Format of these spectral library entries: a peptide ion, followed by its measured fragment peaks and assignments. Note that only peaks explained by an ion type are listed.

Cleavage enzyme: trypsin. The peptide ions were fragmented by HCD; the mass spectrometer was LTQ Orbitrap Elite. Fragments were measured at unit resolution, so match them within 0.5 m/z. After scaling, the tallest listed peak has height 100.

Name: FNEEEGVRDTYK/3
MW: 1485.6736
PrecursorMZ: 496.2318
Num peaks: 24
129.08 15 y1-H2O
136.09 12 Imm-Y
147.11 18 y1
234.14 5 a2
244.10 5 b2-H2O
245.09 11 b2-NH3
262.14 15 b2
310.18 8 y2
374.14 4 b3-NH3
411.27 12 y3
419.92 19 y7++
475.26 11 y8-H2O++
481.47 4 b8++
484.51 32 y8++
490.48 13 prec-H2O+++
540.01 8 y9-H2O++
548.96 26 y9++
604.49 31 y10-H2O++
613.49 74 y10++
670.51 100 y11++
838.53 8 y7
967.59 7 y8
968.52 5 y8 isotope
1096.57 4 y9
Match confidence: 99%

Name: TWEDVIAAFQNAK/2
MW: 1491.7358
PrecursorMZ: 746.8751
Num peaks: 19
147.05 35 y1
159.09 27 Imm-W
260.12 100 a2
288.18 93 b2
315.28 20 y3-NH3
332.20 34 y3
375.19 20 y7++
460.33 30 y4
532.23 57 b4
603.29 26 a5
607.39 41 y5
608.52 19 y5 isotope
678.54 40 y6
749.45 41 y7
862.58 87 y8
863.48 43 y8 isotope
1076.69 38 y10
1077.61 19 y10 isotope
1205.77 54 y11
Match confidence: 99%

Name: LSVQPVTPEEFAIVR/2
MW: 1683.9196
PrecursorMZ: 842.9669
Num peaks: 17
201.09 11 b2
274.13 13 y2
282.15 26 b3-H2O
300.11 7 b3
428.18 7 b4
525.49 9 b5
629.54 13 y11++
684.55 29 y12-H2O++
734.41 8 y6
804.51 6 b8-H2O
960.65 49 y8
961.66 21 y8 isotope
1061.58 30 y9
1160.54 6 y10
1257.75 100 y11
1258.79 54 y11 isotope
1368.78 6 y12-NH3
Match confidence: 99%

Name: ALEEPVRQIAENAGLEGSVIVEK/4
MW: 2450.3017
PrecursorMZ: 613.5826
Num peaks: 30
157.08 47 a2
185.12 35 b2
258.13 13 y2-H2O
276.13 13 y2
314.18 19 b3
375.16 25 y3
398.25 17 b7++
443.26 16 b4
462.26 12 b8++
488.22 33 y4
489.35 13 y4 isotope
518.99 20 b9++
554.57 24 b10++
587.43 13 y5
619.06 29 b11++
674.49 15 y6
711.60 42 b13++
731.46 100 y7
732.52 48 y7 isotope
740.06 29 b14++
842.48 19 y8-H2O
843.51 12 y8-H2O isotope
860.56 73 y8
861.51 38 y8 isotope
923.55 11 b8
1030.62 17 y10
1031.59 12 y10 isotope
1036.59 25 b9
1037.58 18 b9 isotope
1107.64 12 b10
Match confidence: 99%

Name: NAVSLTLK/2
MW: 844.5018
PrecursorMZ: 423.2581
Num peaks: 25
129.19 13 y1-H2O
147.15 20 y1
158.09 87 a2
169.18 4 b2-NH3
186.13 41 b2
242.28 3 y2-H2O
260.25 21 y2
267.19 3 b3-H2O
268.16 9 b3-NH3
285.20 15 b3
330.86 4 y6++
343.26 4 y3-H2O
361.30 33 y3
362.24 6 y3 isotope
414.42 5 prec-H2O++
474.37 18 y4
475.37 3 y4 isotope
543.40 6 y5-H2O
561.43 100 y5
562.39 24 y5 isotope
642.47 5 y6-H2O
660.49 76 y6
661.47 23 y6 isotope
731.52 16 y7
732.52 6 y7 isotope
Match confidence: 99%

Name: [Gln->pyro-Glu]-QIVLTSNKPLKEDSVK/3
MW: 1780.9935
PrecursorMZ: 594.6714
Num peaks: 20
147.13 7 y1
197.12 4 a2
225.14 4 b2
296.21 5 a3
324.21 13 b3
333.26 5 y3
437.30 4 b4
487.10 16 y13+++
520.34 14 b5-H2O or y14+++
522.45 5 y9++
538.35 5 b5
577.17 5 y5
622.79 19 y11++
673.57 100 y12++
705.48 4 y6
721.20 9 y13-H2O++ or b7-H2O
730.12 57 y13++
779.47 6 y14++
915.58 15 y8
916.60 4 y8 isotope
Match confidence: 99%